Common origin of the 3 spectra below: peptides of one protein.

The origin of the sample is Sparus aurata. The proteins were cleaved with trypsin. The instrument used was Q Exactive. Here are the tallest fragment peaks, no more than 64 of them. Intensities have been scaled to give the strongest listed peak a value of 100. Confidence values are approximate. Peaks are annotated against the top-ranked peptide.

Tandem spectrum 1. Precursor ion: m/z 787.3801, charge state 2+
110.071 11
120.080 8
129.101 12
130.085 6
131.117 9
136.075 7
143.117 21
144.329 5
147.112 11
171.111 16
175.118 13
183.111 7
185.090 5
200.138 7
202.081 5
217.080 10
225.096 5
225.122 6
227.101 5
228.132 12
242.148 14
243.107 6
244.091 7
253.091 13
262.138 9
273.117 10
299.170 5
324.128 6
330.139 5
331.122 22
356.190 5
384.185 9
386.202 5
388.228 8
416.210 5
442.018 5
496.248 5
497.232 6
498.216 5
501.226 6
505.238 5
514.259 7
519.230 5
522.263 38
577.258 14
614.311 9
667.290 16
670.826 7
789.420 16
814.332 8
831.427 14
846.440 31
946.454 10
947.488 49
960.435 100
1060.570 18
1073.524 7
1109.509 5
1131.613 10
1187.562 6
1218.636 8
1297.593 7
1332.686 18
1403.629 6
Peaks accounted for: y1 (147.11) | y2 (262.14) | y4 (577.26) | y8 (960.44) | y9 (1073.52) | y10 (1187.56) | y12 (1403.63) | b2 (171.11) | b5 (501.23) | b6 (614.31) | y1-H2O (129.10) | y1-NH3 (130.09) | a2 (143.12) | int SEN (331.12) | int PSAQ (384.19)
First choice: AVSENIPSAQWEDK (0.99)

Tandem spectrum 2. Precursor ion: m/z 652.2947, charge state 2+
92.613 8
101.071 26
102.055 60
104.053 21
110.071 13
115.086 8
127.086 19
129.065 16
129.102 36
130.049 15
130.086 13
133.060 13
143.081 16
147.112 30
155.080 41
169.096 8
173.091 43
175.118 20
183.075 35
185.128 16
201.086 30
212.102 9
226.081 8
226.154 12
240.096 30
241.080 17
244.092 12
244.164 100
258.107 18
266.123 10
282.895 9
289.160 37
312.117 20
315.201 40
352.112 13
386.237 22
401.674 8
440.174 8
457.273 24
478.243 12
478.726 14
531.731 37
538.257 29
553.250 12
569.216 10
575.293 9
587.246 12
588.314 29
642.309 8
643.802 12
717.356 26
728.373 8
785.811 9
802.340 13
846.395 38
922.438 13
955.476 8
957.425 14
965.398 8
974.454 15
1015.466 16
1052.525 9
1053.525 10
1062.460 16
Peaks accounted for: y1 (147.11) | y2 (244.16) | y3 (315.20) | y4 (386.24) | y5 (457.27) | y6 (588.31) | y7 (717.36) | y8 (846.40) | y9 (974.45) | b2 (201.09) | y1-H2O (129.10) | y1-NH3 (130.09) | y2-H2O (226.15) | y9-NH3 (957.43) | y9-H2O^2 (478.73) | b2-H2O (183.08) | b3-H2O (312.12) | b4-H2O (440.17) | b5-H2O (569.22) | a1 (102.06) | a2 (173.09) | int AA-CO (115.09) | int AA (143.08) | int AP (169.10) | int EQ-H2O (240.10) | int EQ (258.11) | imm. Q (101.07) | imm. M (104.05)
First choice: EAEQEEMAAAPK (0.99)

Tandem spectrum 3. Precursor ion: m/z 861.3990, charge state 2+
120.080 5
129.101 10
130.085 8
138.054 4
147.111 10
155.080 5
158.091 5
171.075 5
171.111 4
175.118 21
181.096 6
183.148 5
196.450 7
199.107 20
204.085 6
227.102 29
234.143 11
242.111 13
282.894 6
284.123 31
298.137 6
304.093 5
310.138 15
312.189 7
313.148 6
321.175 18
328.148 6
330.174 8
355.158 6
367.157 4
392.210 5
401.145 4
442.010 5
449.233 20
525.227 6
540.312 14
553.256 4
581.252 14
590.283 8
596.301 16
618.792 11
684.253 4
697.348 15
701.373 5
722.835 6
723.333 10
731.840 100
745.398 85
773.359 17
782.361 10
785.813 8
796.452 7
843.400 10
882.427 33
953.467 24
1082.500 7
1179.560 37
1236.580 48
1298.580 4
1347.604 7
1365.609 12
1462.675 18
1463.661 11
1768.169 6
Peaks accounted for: y1 (147.11) | y2 (234.14) | y3 (321.18) | y4 (392.21) | y5 (449.23) | y6 (596.30) | y7 (697.35) | y9 (882.43) | y10 (953.47) | y11 (1082.50) | y12 (1179.56) | y12^2 (590.28) | y13 (1236.58) | y13^2 (618.79) | y14 (1365.61) | y15 (1462.68) | y15^2 (731.84) | y16^2 (782.36) | y1-H2O (129.10) | y1-NH3 (130.09) | y14-H2O (1347.60) | y15-H2O^2 (722.84) | y15-NH3^2 (723.33) | y16-H2O^2 (773.36) | b3-H2O (242.11) | b6-H2O (525.23) | int GP (155.08) | int TP-CO (171.11) | int TP-H2O (181.10) | int TP (199.11) | int PE (227.10) | int PEG (284.12) | int PEA (298.14) | int TPE-H2O (310.14) | int TPE (328.15) | int GPEA (355.16) | int PEGPEA (581.25) | imm. F (120.08)
First choice: ASTPEGPEAGQTFGASSK (0.99)

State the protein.
Trichohyalin-like (LOC115581325, A0A671U6P6).